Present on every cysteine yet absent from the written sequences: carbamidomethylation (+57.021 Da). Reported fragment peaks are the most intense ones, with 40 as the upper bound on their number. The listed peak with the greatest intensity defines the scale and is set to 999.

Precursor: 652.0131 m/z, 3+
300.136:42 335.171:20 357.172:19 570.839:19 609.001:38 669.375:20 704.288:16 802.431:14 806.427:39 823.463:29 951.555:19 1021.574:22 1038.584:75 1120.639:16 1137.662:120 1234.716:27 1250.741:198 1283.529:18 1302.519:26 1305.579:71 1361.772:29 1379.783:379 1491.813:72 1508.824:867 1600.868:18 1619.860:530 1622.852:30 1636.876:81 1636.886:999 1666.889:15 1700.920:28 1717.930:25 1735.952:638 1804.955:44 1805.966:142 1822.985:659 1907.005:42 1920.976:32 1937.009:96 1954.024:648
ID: MSVQEEIVSKHNQLRR
Estimated probability: 0.99
Elemental formula: C81H140N28O26S | Theoretical neutral mass: 1953.0214 Da | Cleavages seen: 10 of 15 | Protein match: Cysteine-rich secretory protein 1 (Crisp1, Q03401) | Taxon: Mus musculus | Observed mass: 1953.017 Da | Residues whose order the peaks leave open: H11-R16
Ion assignments: 1636.886 y_13, 1508.824 y_12, 1822.985 y_15, 1954.024 precursor, 1735.952 y_14, 1619.860 y_13-NH3, 1379.783 y_11, 1250.741 y_10, 1805.966 y_15-NH3, 1137.662 y_9, 1038.584 y_8, 300.136 b_3-H2O, 823.463 y_6, 1361.772 y_11-H2O, 1717.930 y_14-H2O, 669.375 y_5-NH3, 951.555 y_7, 1120.639 y_9-NH3, 704.288 b_6

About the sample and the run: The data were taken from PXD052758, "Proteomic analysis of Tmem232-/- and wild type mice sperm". Sample organism: Mus musculus. Experimental condition: material: sperm from caudal epididymis; time: 8 weeks old; multiplexed genotypes: Tmem232 knockout and wild type. The protease here was trypsin. For these measurements the instrument was timsTOF Pro. Where isotope peaks gave a fragment's charge, it was converted to its singly charged m/z.